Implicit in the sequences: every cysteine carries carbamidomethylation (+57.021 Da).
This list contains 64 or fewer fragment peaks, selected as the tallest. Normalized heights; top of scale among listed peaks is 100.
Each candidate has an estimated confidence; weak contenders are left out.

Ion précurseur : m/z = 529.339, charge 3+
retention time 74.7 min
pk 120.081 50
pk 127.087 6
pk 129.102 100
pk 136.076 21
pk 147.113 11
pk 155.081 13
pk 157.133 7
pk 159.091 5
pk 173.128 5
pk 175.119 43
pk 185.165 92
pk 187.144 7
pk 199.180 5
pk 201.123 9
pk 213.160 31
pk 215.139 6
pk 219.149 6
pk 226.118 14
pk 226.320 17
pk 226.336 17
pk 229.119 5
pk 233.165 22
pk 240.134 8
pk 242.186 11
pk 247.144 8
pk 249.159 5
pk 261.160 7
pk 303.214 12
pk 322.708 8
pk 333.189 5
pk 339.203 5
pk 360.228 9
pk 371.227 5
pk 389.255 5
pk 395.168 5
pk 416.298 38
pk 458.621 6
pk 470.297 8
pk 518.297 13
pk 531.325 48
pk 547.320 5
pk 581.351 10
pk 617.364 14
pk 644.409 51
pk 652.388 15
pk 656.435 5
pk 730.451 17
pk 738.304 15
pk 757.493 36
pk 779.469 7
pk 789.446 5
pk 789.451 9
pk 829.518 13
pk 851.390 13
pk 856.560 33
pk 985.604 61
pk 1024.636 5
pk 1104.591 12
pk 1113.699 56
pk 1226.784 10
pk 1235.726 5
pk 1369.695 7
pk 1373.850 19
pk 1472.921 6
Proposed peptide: LVFLKEVLLDIKR
Est. probability: 99%
Elemental formula: C76H132N18O18
Matched intensity: 65%
Protein: Protein kinase C and casein kinase substrate in neurons protein 1 (Pacsin1, Q9Z0W5)
Protein positions: 239-251
Taxon: Rattus norvegicus
Observed mass: 1584.995 Da
Residues the ladder does not order: none
Fragment assignments: a2 185.165, y8 985.604, y9 1113.699, y5 644.409, F immonium 120.081, y4 531.325, y1 175.119, y3 416.298, y6 757.493, y7 856.560, b2 213.160, int. FL-28 233.165, y11 1373.850, b6 730.451, b7 829.518, int. FLKE 518.297, y2 303.214, int. LK 242.186, y10 1226.784, int. EV-28 201.123, b3 360.228, int. LKEV 470.297, int. VF 247.144, y5^2 322.708, int. FL 261.160, y12 1472.921, y11^3 458.621, int. VF-28 219.149, int. FLK 389.255, int. EV 229.119, int. LKE 371.227

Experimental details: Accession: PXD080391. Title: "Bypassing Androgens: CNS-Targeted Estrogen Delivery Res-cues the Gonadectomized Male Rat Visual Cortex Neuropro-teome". Biological source: Rattus norvegicus. The sample: strain: Brown Norway; material: visual cortex; treatment: orchiectomy. Protein cleavage by trypsin. Data acquired on Orbitrap Exploris 480.